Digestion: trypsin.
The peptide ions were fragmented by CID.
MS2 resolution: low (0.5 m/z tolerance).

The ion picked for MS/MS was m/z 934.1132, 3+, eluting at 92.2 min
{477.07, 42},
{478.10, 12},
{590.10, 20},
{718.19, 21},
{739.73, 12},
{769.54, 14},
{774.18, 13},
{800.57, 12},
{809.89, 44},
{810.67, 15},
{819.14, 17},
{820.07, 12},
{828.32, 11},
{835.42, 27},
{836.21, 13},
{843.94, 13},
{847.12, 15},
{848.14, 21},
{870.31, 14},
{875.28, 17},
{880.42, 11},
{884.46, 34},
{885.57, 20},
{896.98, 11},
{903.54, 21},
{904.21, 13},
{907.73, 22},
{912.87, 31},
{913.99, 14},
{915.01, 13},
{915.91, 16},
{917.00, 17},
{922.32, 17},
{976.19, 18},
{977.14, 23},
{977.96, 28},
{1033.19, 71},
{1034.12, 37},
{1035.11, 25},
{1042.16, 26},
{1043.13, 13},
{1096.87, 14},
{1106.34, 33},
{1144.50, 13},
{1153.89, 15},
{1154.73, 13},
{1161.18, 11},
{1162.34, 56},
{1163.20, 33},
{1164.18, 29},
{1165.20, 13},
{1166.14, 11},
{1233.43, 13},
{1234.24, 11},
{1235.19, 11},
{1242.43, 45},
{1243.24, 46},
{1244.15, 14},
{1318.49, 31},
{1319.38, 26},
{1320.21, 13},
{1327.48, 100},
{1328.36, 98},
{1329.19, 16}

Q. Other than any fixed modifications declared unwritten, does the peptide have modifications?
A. Yes, modified as follows: carbamidomethylation on C23.

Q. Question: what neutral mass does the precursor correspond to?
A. With 1.00728 as the proton mass, (m/z − 1.00728) × 3 = 2799.318 Da.

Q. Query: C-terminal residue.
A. It is lysine (K).

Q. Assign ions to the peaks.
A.
ion	m/z
y4	477.07
y5	590.10
y6	718.19
y7	847.12
y8	976.19
y9	1033.19
b11	1161.18
b14^2	739.73
b17^2	884.46
b18^2	912.87
b19^2	977.14
b20^2	1042.16
b21^2	1106.34
b22^2	1162.34
b23^2	1242.43
b25^2	1327.48
b16-H2O^2	809.89
b25-H2O^2	1318.49
b8-NH3 or b16^2	819.14
y4 M+1	478.10
y9 M+1	1034.12

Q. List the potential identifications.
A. SGFDEGKDLIVSVMSAMGEEQIC[Carbamidomethyl]GLK
Estimated probability: 0.95

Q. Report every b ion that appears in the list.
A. b11, b14, b17, b18, b19, b20, b21, b22, b23 and b25.